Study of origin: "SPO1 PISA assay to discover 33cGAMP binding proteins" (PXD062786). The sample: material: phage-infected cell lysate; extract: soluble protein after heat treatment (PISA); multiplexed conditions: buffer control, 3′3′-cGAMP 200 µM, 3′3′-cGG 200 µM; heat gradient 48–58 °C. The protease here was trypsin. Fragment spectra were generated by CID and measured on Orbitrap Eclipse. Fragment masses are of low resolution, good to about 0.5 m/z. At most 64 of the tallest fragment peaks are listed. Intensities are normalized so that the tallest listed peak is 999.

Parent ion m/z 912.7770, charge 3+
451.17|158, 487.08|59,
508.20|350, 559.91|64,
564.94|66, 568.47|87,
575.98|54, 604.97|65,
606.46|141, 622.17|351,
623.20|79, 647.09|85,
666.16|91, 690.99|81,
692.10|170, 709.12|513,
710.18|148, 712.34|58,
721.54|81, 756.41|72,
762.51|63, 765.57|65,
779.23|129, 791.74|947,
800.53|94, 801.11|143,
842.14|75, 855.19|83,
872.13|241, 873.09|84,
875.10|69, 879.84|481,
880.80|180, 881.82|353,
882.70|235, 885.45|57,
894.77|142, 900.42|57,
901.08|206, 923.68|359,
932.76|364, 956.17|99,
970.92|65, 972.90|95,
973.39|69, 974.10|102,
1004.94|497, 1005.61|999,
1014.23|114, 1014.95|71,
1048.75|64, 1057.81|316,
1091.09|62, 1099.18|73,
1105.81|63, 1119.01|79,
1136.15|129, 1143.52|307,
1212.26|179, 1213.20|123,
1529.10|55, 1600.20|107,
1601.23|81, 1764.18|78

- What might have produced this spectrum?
  [TMTpro]-WSTYEQIDDSAYTYSNGK[TMTpro]
How sure: 0.99

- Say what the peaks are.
  m/z 451.17: y_1+ +K[TMTpro]
m/z 508.20: y_2+ +G
m/z 622.17: y_3+ +N
m/z 709.12: y_4+ +S
m/z 872.13: y_5+ +Y
m/z 973.39: y_6+ +T
m/z 487.08: y_6++
m/z 1136.15: y_7+ +Y
m/z 568.47: y_7++
m/z 762.51: y_11++
m/z 842.14: b_4+
m/z 1099.18: b_6+ +EQ
m/z 1212.26: b_7+ +I
m/z 721.54: b_9++ +DD
m/z 801.11: b_11++ +SA
m/z 932.76: b_13++ +YT
m/z 1014.23: b_14++ +Y
m/z 1057.81: b_15++ +S
m/z 1143.52: b_17++ +NG
m/z 604.97: y_3-NH3+
m/z 692.10: y_4-NH3+
m/z 855.19: y_5-NH3+
m/z 956.17: y_6-NH3+
m/z 791.74: b_11-H2O++
m/z 923.68: b_13-H2O++
m/z 1048.75: b_15-H2O++
m/z 1105.81: b_16-H2O++
m/z 623.20: y_3+ iso1
m/z 710.18: y_4+ iso1
m/z 873.09: y_5+ iso1
m/z 1213.20: b_7+ iso1

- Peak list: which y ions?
  y1, y2, y3, y4, y5, y6, y7 and y11.